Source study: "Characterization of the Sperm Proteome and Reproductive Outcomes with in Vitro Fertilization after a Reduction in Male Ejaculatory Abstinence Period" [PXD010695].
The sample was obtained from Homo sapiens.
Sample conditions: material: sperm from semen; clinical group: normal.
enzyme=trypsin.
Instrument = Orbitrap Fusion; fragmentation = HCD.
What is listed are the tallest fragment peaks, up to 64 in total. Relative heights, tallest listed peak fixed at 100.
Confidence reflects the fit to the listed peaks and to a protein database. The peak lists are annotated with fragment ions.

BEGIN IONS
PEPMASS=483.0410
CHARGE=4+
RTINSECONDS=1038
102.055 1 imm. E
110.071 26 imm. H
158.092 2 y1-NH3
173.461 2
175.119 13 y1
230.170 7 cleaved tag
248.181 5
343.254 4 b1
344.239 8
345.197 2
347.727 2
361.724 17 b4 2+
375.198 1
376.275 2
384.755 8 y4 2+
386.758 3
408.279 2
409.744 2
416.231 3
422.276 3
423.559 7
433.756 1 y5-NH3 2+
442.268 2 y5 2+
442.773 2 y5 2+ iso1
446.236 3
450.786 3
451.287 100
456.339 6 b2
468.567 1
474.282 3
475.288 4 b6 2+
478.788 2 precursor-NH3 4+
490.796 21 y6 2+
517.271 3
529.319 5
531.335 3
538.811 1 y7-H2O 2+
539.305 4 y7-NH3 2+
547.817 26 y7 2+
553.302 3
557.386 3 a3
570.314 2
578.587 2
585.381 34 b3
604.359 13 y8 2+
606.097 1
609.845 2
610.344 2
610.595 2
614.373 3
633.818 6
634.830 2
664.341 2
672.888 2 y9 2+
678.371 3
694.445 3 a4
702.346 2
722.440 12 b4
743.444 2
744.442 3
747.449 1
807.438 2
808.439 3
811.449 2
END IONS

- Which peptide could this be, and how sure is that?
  {"(tmt)-LIEHINPDK(tmt)VHR": "99%"}

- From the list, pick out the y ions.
  y1, y4, y5, y6, y7, y8 and y9.

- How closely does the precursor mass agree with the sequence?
  The calculated m/z is 483.0413, so the error is -0.7 ppm.

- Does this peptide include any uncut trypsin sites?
  1 in total, after K9.